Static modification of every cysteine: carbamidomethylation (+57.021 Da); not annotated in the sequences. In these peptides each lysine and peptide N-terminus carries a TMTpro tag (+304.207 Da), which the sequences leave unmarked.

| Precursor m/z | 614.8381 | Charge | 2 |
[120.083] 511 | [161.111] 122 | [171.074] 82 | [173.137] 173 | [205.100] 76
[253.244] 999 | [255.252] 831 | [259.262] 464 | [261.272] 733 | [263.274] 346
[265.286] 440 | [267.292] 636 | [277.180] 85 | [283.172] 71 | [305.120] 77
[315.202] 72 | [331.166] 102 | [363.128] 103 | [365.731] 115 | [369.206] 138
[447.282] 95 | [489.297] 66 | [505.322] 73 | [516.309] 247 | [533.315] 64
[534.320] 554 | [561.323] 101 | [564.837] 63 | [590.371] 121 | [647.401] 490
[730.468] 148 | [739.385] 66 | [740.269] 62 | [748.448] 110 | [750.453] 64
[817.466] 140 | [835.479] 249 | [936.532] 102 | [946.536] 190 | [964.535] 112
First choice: AASITSEVF - 99%
Mods: only the fixed ones; Theoretical neutral mass: 1227.6672 Da; Precursor mass error: -4.5 ppm; Share of listed intensity explained: 28%; Backbone bonds with an ion: 6 of 8; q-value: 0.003; Precursor neutral mass: 1227.662 Da; Peptide ends: one end was not made by the enzyme
Identified fragments:
ion	m/z
b(2)	447.282
b(3)	534.320
b(4)	647.401
b(5)	748.448
b(6)	835.479
b(7)	964.535
b(3)-18	516.309
b(6)-18	817.466
a(7)	936.532
F immonium	120.083

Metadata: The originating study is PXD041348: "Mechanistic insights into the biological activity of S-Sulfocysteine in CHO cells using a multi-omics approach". The biological source of the sample is Cricetulus griseus. The sample: run type: fraction series; strain: CHO-K1 GS; material: cells; extract: tryptic peptides, high pH reversed-phase fraction; fraction: fraction 2. The sample was digested using trypsin. The mass spectrometer was timsTOF Pro.